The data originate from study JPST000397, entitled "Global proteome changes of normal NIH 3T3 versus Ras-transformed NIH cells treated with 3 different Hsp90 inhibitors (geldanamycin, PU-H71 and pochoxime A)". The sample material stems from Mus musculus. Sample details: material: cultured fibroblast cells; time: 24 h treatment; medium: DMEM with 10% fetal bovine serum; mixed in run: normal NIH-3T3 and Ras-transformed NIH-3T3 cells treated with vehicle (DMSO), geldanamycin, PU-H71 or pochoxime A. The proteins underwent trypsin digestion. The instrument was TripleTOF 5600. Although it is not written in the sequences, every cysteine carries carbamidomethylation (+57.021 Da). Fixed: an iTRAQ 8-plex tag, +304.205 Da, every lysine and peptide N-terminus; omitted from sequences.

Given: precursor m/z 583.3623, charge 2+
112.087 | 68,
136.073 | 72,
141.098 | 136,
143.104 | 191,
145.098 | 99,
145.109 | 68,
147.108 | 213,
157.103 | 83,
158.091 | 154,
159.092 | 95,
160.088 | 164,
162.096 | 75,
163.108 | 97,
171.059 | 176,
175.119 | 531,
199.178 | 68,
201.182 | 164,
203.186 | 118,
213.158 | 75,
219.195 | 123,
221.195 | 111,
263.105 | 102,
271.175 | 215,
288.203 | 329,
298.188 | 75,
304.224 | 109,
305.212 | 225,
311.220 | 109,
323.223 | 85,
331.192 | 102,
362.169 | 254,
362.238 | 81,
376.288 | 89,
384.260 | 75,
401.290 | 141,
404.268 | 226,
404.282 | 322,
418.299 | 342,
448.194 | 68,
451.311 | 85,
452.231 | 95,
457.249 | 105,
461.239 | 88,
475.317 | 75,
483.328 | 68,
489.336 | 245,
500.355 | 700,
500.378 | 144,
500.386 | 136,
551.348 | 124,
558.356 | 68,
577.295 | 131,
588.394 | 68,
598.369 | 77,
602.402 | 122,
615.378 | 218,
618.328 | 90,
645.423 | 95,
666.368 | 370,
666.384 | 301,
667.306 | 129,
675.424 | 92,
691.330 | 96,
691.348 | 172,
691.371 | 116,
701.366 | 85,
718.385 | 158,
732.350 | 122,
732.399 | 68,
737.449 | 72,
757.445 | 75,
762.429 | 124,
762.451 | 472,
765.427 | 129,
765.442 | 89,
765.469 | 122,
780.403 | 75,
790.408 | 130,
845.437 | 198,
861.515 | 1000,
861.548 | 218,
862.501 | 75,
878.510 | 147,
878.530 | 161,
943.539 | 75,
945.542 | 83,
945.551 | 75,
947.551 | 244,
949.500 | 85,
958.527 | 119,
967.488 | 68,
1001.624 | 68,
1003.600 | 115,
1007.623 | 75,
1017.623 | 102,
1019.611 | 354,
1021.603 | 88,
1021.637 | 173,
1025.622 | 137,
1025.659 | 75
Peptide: VFDVIIR 99%
Calculated mass: 1164.7173 Da; Explained intensity: 30%; Bond coverage: 6 of 6; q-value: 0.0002; Organism: Mus musculus; Observed mass: 1164.710 Da; Residues the ladder does not order: none
Fragment matches:
- 112.087: imm(R-NH3)
- 158.091: y1-NH3+
- 175.119: y1+
- 271.175: y2-NH3+
- 288.203: y2+
- 305.212: intact tag
- 362.169: internal-FDV
- 376.288: a1+
- 384.260: y3-NH3+
- 401.290: y3+
- 404.282: b1+
- 483.328: y4-NH3+
- 500.355: y4+
- 551.348: b2+
- 615.378: y5+
- 666.384: b3+
- 737.449: a4+
- 762.451: y6+
- 765.442: b4+
- 878.530: b5+